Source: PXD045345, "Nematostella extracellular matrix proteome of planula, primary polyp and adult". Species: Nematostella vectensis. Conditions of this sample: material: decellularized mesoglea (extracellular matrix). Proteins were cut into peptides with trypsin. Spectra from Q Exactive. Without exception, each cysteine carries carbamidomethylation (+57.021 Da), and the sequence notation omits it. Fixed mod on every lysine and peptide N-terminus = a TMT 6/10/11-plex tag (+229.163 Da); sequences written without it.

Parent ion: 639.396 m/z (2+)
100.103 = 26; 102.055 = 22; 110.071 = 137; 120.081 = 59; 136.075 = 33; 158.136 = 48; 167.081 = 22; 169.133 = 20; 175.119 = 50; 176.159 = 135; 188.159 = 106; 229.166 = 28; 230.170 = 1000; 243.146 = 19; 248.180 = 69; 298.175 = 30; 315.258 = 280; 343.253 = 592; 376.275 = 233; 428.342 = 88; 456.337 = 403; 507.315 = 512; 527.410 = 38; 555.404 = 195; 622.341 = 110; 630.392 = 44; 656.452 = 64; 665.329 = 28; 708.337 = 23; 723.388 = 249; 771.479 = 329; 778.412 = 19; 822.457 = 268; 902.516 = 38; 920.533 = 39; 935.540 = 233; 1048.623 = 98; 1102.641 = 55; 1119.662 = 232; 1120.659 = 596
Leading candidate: LIVTDMK
Match probability: 0.90
Calculated mass: 1276.7830 Da | Explained intensity: 71% | Bond coverage: 6 of 6 | Protein match: Uncharacterized protein (NEMVEDRAFT_v1g247335, A7STM9) | Measured neutral mass: 1276.777 Da | Stretches of unproven order: none
Ions assigned: 376.28 y1, 507.32 y2, 622.34 y3, 723.39 y4, 822.46 y5, 935.54 y6, 343.25 b1, 456.34 b2, 555.40 b3, 656.45 b4, 771.48 b5, 902.52 b6, 315.26 a1, 428.34 a2, 527.41 a3, 630.39 p-H2O++, 230.17 whole tag